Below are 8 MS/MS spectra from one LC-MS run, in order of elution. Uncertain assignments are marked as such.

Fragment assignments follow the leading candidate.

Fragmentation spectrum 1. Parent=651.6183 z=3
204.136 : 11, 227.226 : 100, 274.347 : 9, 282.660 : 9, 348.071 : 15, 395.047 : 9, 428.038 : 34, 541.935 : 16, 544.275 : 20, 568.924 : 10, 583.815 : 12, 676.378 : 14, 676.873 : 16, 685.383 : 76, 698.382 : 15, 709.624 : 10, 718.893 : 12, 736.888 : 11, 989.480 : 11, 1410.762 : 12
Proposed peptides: no peptide assigned

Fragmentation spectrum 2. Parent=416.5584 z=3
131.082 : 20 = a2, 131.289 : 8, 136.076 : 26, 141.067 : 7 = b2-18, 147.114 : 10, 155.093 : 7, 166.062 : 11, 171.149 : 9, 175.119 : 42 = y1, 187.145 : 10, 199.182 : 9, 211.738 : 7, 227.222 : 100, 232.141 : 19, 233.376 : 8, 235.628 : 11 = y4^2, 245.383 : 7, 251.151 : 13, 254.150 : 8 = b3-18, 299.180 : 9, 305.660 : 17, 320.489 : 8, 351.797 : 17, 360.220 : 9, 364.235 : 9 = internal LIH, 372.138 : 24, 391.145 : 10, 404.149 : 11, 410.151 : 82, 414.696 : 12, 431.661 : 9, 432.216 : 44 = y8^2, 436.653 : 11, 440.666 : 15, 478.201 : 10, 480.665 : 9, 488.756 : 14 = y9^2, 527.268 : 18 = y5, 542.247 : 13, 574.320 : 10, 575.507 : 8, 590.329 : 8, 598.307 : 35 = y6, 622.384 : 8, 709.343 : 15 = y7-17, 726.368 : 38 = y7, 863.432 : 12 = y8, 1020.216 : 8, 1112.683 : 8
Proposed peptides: {"GTLIHQAGASHR": "secure"}

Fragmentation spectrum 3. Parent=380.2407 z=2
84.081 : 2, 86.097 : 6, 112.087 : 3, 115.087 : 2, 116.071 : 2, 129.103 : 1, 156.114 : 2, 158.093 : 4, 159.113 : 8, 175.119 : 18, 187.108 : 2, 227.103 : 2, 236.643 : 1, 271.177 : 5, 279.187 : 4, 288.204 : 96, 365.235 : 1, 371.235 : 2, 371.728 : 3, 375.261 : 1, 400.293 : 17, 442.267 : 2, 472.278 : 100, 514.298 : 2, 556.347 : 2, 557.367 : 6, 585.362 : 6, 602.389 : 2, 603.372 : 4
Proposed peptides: unassigned

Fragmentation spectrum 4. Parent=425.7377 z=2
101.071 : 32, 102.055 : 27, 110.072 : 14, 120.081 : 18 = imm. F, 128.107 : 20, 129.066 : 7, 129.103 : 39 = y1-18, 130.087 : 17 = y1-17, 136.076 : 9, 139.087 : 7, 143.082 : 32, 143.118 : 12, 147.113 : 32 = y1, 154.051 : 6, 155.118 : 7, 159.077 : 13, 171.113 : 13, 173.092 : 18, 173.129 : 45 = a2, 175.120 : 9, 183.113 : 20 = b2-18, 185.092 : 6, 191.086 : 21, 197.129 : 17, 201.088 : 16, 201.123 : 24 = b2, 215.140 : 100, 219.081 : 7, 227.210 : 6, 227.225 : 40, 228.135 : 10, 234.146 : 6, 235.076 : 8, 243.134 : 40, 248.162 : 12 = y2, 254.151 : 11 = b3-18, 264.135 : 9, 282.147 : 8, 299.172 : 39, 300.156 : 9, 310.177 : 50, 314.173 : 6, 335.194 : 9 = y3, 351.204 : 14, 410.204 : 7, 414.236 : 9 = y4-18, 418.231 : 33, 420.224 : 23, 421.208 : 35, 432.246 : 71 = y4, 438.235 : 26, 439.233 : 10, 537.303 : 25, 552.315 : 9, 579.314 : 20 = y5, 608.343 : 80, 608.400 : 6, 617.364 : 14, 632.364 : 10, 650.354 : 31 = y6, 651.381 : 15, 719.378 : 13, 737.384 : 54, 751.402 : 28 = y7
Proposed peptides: {"VTAFPSTK": "secure"}

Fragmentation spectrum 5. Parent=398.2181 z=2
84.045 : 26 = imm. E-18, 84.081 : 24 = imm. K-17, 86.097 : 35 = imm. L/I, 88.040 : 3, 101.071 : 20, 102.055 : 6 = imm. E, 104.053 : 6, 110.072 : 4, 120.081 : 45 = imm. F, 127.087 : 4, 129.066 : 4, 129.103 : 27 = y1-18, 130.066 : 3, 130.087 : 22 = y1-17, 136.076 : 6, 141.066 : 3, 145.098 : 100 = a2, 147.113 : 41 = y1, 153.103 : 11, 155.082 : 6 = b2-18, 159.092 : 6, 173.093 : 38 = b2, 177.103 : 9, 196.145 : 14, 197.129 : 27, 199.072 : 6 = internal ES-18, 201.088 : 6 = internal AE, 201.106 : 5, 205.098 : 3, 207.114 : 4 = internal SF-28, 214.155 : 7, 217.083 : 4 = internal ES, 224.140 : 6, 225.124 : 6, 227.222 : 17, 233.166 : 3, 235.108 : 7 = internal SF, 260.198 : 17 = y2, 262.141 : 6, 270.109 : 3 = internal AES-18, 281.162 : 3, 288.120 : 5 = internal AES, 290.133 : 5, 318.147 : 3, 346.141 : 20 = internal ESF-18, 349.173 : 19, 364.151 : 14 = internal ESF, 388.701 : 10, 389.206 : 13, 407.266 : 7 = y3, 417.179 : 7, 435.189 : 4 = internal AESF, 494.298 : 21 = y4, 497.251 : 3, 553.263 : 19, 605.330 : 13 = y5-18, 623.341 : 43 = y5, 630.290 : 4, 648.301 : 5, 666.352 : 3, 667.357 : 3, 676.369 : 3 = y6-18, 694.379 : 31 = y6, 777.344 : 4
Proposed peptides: {"TAESFIK": "secure"}

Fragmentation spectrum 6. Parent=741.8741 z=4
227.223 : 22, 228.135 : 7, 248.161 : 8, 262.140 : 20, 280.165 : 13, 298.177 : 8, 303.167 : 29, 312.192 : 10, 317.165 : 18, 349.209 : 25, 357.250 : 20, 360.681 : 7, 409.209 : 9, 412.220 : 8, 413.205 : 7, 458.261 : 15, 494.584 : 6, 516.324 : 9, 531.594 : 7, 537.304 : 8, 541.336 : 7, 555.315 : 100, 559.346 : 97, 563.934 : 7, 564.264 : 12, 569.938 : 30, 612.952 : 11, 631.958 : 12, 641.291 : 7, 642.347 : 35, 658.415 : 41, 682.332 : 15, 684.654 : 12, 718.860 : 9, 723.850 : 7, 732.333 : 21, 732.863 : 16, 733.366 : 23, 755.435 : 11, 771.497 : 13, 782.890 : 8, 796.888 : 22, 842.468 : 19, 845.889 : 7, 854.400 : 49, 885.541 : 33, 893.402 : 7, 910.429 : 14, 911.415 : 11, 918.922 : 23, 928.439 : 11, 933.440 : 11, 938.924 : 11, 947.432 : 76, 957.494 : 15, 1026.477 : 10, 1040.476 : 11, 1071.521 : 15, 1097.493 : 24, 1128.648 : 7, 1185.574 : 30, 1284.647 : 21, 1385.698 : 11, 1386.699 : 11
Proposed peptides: unassigned

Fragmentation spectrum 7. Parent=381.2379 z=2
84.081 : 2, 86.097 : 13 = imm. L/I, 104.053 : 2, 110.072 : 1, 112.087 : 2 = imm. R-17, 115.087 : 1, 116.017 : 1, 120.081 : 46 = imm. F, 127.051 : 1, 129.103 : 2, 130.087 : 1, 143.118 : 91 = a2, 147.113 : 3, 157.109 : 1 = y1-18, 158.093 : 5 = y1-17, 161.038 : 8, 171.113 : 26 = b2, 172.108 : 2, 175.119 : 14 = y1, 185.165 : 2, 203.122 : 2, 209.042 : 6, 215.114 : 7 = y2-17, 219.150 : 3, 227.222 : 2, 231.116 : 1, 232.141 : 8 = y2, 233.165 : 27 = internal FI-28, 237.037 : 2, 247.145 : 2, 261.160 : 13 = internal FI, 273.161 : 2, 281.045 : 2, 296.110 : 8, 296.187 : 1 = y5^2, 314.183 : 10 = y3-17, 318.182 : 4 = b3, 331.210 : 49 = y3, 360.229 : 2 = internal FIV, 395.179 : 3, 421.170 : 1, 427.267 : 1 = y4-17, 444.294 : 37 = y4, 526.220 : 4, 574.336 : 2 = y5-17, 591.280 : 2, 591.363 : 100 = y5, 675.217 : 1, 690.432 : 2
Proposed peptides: {"VAFIVGR": "favoured", "GLFIGVR": "outside chance"}

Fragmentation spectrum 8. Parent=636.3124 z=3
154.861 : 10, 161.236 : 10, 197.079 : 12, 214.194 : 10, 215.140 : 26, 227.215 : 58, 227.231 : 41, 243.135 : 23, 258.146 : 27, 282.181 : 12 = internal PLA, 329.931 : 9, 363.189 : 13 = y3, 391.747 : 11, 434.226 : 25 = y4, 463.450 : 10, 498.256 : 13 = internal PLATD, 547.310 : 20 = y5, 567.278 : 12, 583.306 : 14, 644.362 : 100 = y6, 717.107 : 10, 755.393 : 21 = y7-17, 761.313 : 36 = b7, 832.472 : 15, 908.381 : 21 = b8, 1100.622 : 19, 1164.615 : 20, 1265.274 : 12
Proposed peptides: {"DPNTGFEFNLQPLATDK": "probable"}

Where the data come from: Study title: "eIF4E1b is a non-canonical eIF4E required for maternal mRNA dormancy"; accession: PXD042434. The sample derives from Danio rerio. Protease used: trypsin. Spectra were acquired by HCD fragmentation.